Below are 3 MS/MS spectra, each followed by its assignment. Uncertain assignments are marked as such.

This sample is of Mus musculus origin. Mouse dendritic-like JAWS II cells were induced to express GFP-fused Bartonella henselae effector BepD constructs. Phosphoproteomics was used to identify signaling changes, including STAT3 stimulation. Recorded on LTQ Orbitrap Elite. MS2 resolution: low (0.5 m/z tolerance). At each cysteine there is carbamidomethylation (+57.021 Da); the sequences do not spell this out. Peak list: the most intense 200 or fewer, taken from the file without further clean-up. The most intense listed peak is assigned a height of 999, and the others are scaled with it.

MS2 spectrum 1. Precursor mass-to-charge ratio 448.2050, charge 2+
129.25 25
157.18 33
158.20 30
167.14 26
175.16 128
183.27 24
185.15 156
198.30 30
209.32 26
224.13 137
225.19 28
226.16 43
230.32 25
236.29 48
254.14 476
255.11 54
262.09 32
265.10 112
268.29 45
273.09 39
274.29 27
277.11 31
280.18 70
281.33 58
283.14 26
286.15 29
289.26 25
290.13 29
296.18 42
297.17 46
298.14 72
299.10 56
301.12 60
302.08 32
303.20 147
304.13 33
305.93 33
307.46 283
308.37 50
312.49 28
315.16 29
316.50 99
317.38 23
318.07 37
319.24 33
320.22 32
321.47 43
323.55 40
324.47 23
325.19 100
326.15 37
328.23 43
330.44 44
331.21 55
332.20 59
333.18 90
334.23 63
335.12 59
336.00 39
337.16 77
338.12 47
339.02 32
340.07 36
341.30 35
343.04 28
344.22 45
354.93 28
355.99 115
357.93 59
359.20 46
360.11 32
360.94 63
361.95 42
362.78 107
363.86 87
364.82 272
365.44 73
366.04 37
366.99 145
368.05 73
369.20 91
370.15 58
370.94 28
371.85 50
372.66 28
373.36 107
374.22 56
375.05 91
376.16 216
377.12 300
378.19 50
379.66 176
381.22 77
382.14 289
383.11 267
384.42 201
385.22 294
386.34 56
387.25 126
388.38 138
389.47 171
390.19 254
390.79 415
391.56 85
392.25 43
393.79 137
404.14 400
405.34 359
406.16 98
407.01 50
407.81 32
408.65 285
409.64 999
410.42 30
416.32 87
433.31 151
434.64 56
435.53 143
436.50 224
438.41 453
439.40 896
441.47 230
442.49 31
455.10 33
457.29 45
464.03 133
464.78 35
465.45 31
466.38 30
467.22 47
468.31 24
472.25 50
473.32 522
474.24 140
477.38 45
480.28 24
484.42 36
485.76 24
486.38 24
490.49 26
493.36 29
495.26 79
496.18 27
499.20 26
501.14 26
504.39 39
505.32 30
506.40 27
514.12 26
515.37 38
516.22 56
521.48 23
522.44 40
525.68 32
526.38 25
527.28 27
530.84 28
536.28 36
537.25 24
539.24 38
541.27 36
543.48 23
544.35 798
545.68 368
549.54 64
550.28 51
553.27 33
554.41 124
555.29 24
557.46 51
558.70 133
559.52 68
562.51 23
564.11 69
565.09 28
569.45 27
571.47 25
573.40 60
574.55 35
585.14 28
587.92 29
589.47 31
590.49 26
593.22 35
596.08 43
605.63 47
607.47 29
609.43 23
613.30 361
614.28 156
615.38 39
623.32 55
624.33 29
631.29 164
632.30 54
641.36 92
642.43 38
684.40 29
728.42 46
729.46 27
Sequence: S(+79.97)PSAGIQR
Chance of being right: 98%
Elemental formula: C33H59N12O15P | Precursor error: -0.7 ppm | Cleavages seen: 7 of 7 | Taxon: Mus musculus
Ions assigned:
m/z 167.14: b2-H3PO4
m/z 175.16: y1
m/z 254.14: b3-H3PO4
m/z 265.10: b2
m/z 303.20: y2
m/z 325.19: b4-H3PO4
m/z 364.82: y7²⁺
m/z 382.14: b5-H3PO4
m/z 416.32: y3
m/z 439.40: prec-H2O²⁺
m/z 473.32: y4
m/z 474.24: y4+i
m/z 495.26: b6-H3PO4
m/z 496.18: b6-H3PO4+i
m/z 544.35: y5
m/z 593.22: b6
m/z 623.32: b7-H3PO4
m/z 624.33: b7-H3PO4+i
m/z 631.29: y6
m/z 632.30: y6+i

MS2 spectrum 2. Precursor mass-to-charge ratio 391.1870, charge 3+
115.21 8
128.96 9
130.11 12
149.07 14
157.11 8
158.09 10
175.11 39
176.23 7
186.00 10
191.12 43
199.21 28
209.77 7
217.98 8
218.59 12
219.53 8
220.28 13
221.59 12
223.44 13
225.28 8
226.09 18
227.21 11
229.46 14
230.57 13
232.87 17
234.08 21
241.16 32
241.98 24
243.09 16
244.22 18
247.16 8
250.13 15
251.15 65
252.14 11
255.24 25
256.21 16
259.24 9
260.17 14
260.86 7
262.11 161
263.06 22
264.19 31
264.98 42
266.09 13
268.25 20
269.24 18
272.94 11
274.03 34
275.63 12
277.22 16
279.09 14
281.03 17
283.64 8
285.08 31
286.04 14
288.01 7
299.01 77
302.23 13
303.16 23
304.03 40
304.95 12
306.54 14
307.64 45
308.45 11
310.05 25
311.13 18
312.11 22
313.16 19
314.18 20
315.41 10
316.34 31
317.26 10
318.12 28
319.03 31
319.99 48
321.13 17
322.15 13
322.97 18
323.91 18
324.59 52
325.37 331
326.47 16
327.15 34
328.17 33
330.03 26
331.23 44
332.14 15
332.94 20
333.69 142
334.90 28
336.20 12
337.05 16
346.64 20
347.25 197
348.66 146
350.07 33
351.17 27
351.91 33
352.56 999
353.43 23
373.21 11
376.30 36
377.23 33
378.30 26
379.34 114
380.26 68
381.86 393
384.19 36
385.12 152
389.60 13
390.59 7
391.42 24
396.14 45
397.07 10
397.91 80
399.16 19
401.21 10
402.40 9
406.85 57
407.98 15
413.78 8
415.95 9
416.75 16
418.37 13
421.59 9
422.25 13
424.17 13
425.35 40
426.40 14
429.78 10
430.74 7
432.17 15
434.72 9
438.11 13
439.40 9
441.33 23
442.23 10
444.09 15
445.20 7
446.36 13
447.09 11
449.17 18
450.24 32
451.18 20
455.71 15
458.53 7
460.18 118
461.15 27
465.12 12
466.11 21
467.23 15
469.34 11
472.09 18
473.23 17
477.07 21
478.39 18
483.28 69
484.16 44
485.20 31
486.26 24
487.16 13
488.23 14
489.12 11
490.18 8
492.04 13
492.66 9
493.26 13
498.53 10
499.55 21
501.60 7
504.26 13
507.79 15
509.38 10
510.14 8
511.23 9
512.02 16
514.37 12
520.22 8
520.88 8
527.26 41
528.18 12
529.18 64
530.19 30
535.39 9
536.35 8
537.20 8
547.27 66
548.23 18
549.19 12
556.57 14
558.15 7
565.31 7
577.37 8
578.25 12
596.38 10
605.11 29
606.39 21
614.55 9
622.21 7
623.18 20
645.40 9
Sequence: RKLES(+79.97)SESR
Chance of being right: 60%
Could also be: RKLESS(+79.97)ESR - 30%; RKLESSES(+79.97)R - 10%
Taxon: Mus musculus
Ions assigned (top candidate):
m/z 175.11: y1
m/z 262.11: y2
m/z 385.12: prec-H2O³⁺
m/z 460.18: y4-H2O
m/z 461.15: y4-H2O+i
m/z 527.26: b4
m/z 528.18: b4+i

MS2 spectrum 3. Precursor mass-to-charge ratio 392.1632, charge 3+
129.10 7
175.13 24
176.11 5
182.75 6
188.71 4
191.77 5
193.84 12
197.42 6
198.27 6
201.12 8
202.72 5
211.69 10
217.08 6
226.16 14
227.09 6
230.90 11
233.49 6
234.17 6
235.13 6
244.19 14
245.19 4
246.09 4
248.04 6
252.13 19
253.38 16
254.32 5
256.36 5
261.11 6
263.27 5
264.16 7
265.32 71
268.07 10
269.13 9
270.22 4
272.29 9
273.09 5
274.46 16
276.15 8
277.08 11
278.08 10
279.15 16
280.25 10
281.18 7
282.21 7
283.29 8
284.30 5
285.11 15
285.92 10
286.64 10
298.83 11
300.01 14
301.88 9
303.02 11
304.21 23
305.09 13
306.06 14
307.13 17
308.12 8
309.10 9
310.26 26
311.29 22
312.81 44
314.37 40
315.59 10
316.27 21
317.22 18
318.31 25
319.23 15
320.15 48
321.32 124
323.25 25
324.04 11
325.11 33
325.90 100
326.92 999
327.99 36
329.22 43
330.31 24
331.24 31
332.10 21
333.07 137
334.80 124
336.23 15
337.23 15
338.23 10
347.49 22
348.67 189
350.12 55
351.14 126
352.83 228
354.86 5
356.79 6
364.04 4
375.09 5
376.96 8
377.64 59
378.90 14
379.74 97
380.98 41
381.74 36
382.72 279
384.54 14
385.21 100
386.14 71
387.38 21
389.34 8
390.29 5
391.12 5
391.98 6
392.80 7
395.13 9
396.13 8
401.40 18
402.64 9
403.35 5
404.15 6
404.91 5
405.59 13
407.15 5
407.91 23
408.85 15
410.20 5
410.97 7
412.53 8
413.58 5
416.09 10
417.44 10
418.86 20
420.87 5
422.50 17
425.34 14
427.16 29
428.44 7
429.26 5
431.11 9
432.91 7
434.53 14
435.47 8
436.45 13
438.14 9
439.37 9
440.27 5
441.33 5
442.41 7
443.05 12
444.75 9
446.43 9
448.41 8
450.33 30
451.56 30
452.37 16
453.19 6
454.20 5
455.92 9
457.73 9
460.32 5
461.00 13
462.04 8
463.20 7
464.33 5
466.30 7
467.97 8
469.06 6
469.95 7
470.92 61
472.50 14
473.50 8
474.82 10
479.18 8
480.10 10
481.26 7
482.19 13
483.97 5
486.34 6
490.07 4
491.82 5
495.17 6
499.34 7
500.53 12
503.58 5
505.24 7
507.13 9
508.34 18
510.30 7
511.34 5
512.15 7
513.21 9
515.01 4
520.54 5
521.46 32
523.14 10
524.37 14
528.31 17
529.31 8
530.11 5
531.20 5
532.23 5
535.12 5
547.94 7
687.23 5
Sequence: unknown